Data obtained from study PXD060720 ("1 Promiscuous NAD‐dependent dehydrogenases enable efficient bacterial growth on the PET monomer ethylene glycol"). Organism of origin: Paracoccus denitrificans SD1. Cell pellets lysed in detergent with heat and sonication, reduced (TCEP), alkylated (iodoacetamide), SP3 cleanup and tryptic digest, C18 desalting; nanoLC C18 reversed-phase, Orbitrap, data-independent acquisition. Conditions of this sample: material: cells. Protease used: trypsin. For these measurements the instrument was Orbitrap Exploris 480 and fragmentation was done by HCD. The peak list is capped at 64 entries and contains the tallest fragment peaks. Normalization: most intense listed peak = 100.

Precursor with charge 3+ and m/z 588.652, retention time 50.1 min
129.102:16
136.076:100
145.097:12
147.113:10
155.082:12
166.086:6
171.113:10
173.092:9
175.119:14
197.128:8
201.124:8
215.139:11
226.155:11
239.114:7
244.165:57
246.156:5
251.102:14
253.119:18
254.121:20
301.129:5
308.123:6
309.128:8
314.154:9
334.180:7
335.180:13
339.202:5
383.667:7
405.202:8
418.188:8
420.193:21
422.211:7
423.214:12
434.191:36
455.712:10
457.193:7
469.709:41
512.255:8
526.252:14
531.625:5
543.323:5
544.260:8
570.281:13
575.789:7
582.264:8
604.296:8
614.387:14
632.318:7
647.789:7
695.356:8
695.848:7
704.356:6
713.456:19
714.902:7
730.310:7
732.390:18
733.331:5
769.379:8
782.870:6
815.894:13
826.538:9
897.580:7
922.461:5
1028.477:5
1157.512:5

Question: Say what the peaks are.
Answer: 147.113: y1+ +K; 244.165: y2+ +P; 614.387: y6+; 713.456: y7+ +V; 826.538: y8+ +I; 897.580: y9+ +A; 714.902: y14++; 173.092: b2+ +TA; 730.310: b7+; 434.191: b8++ +H; 469.709: b9++ +A; 526.252: b10++ +I; 575.789: b11++ +V; 604.296: b12++ +G; 704.356: b14++ +LS; 129.102: y1-H2O+; 226.155: y2-H2O+; 155.082: b2-H2O+; 695.356: b14-H2O++; 145.097: a2+; 171.113: int(GL); 201.124: int(LS); 301.129: int(YH); 136.076: Y immonium

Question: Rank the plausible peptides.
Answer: TAYHEAGHAIVGLSLPK, very strong, 99%

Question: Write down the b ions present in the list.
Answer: b2, b7, b8, b9, b10, b11, b12 and b14.

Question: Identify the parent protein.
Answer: ATP-dependent zinc metalloprotease FtsH (ftsH, A1AZV8), residues 413 to 429.

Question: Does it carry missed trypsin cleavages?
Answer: Missed cleavages: none.

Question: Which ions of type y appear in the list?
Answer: y1, y2, y6, y7, y8, y9 and y14.